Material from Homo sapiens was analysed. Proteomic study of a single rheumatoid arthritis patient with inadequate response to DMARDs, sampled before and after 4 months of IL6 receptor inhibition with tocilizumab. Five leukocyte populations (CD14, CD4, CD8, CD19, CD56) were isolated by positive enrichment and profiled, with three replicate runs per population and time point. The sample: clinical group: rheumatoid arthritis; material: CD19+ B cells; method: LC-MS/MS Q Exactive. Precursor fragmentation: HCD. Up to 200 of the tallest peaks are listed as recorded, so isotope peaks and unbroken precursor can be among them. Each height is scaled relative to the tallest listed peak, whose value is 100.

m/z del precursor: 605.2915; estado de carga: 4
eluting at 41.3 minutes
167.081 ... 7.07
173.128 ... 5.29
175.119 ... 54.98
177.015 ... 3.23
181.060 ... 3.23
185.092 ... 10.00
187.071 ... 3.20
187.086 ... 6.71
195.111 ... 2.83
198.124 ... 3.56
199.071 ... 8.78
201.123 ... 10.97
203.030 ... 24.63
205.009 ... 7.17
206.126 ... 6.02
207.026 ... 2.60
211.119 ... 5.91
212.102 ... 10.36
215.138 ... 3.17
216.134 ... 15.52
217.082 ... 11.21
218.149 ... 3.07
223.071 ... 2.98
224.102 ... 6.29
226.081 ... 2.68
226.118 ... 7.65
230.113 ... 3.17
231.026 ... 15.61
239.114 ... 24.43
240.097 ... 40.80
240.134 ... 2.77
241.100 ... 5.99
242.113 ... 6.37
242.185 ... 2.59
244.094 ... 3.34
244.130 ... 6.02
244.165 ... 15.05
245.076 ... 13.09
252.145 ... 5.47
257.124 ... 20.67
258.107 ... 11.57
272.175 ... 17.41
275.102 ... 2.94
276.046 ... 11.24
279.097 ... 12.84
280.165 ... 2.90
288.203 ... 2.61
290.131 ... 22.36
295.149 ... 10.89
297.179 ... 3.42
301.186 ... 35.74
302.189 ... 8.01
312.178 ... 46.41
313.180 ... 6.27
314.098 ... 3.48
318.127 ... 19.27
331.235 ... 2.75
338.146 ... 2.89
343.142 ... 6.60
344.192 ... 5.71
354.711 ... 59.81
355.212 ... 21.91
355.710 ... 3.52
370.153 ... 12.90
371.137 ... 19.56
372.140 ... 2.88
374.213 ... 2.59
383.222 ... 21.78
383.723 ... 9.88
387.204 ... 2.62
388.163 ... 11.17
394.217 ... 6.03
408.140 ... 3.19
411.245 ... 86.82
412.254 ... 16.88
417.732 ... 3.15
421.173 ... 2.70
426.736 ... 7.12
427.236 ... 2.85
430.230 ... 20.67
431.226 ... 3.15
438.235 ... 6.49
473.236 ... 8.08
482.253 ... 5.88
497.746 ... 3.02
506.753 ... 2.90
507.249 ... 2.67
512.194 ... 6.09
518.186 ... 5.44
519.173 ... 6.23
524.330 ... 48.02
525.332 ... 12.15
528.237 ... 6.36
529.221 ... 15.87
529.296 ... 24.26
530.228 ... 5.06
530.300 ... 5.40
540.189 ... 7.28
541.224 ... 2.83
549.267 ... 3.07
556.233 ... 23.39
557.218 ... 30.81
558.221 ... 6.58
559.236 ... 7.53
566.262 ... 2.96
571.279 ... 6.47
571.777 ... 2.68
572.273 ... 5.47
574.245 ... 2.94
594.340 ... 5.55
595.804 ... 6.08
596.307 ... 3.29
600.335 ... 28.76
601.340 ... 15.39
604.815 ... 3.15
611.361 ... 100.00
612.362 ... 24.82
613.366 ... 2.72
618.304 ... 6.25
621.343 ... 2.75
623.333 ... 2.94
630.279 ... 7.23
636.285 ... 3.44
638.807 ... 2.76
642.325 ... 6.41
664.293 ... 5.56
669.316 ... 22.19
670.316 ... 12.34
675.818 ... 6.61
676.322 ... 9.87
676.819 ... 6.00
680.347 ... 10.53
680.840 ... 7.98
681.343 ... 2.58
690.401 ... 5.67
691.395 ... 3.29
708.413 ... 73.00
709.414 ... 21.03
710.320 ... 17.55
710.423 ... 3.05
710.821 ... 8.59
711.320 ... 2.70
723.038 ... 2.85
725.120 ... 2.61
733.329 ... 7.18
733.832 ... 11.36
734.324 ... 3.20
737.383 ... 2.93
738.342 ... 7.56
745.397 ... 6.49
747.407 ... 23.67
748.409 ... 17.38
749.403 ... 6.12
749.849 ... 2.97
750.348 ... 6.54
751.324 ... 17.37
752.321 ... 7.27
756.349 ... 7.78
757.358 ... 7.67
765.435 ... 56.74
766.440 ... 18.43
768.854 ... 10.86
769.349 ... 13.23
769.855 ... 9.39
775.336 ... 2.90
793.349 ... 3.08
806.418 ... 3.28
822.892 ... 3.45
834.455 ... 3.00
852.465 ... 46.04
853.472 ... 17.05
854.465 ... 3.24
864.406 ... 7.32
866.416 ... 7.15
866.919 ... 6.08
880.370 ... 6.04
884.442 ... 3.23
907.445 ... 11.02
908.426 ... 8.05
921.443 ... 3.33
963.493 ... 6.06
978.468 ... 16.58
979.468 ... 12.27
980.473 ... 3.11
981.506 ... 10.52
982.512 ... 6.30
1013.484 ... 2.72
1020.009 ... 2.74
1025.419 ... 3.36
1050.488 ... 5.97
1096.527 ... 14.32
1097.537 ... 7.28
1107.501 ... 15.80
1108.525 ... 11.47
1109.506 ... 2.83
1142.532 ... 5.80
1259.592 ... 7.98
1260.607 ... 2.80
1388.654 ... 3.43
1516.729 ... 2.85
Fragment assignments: 175.119: y1, 312.178: y2, 411.245: y3, 206.126: y3 2+, 524.330: y4, 611.361: y5, 708.413: y6, 354.711: y6 2+, 765.435: y7, 383.222: y7 2+, 852.465: y8, 426.736: y8 2+, 981.506: y9, 1096.527: y10, 1259.592: y11, 866.416: y15 2+, 257.124: b2, 388.163: b3, 574.245: b4, 295.149: y2-NH3, 394.217: y3-NH3, 594.340: y5-NH3, 297.179: y5-H2O 2+, 690.401: y6-H2O, 374.213: y7-H2O 2+, 834.455: y8-H2O, 417.732: y8-H2O 2+, 963.493: y9-H2O, 482.253: y9-H2O 2+, 749.849: y13-H2O 2+, 239.114: b2-H2O, 240.097: b2-NH3, 370.153: b3-H2O, 371.137: b3-NH3, 556.233: b4-H2O, 557.218: b4-NH3, 669.316: b5-H2O, 756.349: b6-H2O, 884.442: b7-H2O, 1013.484: b8-NH3, 506.753: b8-H2O 2+, 507.249: b8-NH3 2+, 1142.532: b9-NH3, 571.279: b9-H2O 2+, 710.320: b11-H2O 2+, 775.336: b12-NH3 2+, 167.081: int(PS-H2O), 173.128: int(IS-CO), 185.092: int(PS), 198.124: int(SK-H2O), 199.071: int(ES-H2O), 201.123: int(IS), 216.134: int(SK), 217.082: int(ES), 224.102: int(SGP-H2O), 230.113: int(QE-CO), 242.113: int(SGP), 245.076: int(DE), 258.107: int(QE), 279.097: int(YD), 290.131: int(MW-CO), 318.127: int(MW), 344.192: int(SKQ), 387.204: int(WIS), 408.140: int(EYD), 421.173: int(QEY), 473.236: int(SKQE), 549.267: int(KQEY), 241.100: b2-NH3 iso1, 313.180: y2 iso1, 355.212: y6 2+ iso1, 372.140: b3-NH3 iso1, 383.723: y7 2+ iso1, 427.236: y8 2+ iso1, 525.332: y4 iso1, 558.221: b4-NH3 iso1, 571.777: b9-H2O 2+ iso1, 612.362: y5 iso1, 613.366: y5 iso2, 670.316: b5-H2O iso1, 709.414: y6 iso1, 710.423: y6 iso2, 710.821: b11-H2O 2+ iso1, 711.320: b11-H2O 2+ iso2, 757.358: b6-H2O iso1, 766.440: y7 iso1, 853.472: y8 iso1, 866.919: y15 2+ iso1, 982.512: y9 iso1, 1097.537: y10 iso1
Ranking:
  QQMWISKQEYDESGPSIVHR - 99%
Modifications: none; Elemental formula: C105H160N30O34S; Theoretical neutral mass: 2417.1434 Da; Precursor error: -2.7 ppm; Measured neutral mass: 2417.137 Da; Stretches of unproven order: S6-E9